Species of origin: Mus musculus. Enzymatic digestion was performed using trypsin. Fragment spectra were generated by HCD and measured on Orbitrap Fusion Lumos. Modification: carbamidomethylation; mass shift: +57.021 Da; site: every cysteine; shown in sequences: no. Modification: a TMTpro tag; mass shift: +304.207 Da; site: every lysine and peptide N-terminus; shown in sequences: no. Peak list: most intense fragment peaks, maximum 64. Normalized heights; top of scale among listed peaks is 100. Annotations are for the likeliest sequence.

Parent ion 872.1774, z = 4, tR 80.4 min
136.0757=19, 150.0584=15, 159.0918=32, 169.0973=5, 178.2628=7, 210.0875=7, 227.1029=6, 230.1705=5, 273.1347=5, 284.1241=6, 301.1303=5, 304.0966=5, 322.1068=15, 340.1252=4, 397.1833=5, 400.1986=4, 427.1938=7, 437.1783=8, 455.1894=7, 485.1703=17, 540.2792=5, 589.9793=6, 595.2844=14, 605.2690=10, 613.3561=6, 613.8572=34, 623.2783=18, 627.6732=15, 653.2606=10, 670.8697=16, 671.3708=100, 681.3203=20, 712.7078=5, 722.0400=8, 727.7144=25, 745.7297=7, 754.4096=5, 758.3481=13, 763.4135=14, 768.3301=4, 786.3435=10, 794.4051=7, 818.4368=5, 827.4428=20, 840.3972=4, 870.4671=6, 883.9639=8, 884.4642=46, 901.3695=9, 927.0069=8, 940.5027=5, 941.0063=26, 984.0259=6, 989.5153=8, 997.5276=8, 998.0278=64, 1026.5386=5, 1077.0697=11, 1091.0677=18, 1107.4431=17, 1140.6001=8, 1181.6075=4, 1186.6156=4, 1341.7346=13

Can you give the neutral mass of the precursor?
(m/z − 1.00728) × 4 = 3484.680 Da.

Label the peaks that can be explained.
{"150.06": "y1", "322.11": "y3", "485.17": "y4", "653.26": "y6", "1107.44": "y12", "681.32": "b3", "794.41": "b4", "613.86": "b5++", "1341.73": "b6", "671.37": "b6++", "763.41": "b8++", "827.44": "b9++", "884.46": "b10++", "941.01": "b11++", "998.03": "b12++", "1091.07": "b13++", "1140.60": "b14++", "304.10": "y3-H2O", "754.41": "b8-H2O++", "818.44": "b9-H2O++", "989.52": "b12-NH3++", "169.10": "internal PA", "227.10": "internal PE", "273.13": "internal NW-CO", "284.12": "internal PEG", "301.13": "internal NW", "400.20": "internal NWV", "427.19": "internal PSQN", "455.19": "internal PEGGGG", "540.28": "internal PSQNI", "136.08": "Y immonium", "159.09": "W immonium"}

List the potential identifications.
TCDIKDPSQNINWVVPEGGGGPAYN(deam)GM (prob. 95%)

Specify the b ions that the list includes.
b3, b4, b5, b6, b8, b9, b10, b11, b12, b13 and b14.

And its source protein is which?
Electron transfer flavoprotein-ubiquinone oxidoreductase, mitochondrial (Etfdh, Q921G7), residues 590 to 616.